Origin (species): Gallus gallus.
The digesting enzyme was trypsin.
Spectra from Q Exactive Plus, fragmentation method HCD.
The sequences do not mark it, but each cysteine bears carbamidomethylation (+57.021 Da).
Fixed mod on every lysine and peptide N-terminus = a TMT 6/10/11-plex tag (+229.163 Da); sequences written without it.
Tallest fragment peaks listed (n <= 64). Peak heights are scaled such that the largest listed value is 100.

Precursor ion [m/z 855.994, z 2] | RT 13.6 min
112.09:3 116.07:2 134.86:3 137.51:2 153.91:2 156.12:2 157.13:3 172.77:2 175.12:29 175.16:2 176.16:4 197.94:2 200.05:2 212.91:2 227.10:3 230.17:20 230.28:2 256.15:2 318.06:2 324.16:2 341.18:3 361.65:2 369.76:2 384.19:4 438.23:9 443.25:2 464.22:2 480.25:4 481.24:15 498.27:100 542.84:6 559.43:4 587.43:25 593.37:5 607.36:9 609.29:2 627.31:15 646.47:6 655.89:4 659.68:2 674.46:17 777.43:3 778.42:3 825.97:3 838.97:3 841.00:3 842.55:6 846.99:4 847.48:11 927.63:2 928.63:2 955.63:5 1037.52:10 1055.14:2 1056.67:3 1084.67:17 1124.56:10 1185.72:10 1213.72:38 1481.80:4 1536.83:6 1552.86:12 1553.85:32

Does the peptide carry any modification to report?
No, nothing to report.

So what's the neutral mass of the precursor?
1709.973 Da, from (m/z − 1.00728) × 2.

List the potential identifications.
KSPALEEPPER (confident, 99%)

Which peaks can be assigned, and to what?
[(175.12, "y1 +R"), (498.27, "y4 +PPE"), (627.31, "y5 +E"), (1037.52, "y9"), (1124.56, "y10 +S"), (587.43, "b1 +K"), (674.46, "b2 +S"), (842.55, "b4 +PA"), (955.63, "b5 +L"), (1084.67, "b6 +E"), (542.84, "b6++"), (1213.72, "b7 +E"), (607.36, "b7++"), (655.89, "b8++ +P"), (384.19, "y3-NH3"), (480.25, "y4-H2O"), (481.24, "y4-NH3"), (609.29, "y5-H2O"), (559.43, "a1"), (646.47, "a2"), (927.63, "a5"), (1185.72, "a7"), (846.99, "precursor-H2O++"), (847.48, "precursor-NH3++"), (227.10, "EP internal"), (324.16, "EPP internal"), (112.09, "imm. R-NH3"), (230.17, "whole tag")]

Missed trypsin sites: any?
The number of missed sites is 1: after K1.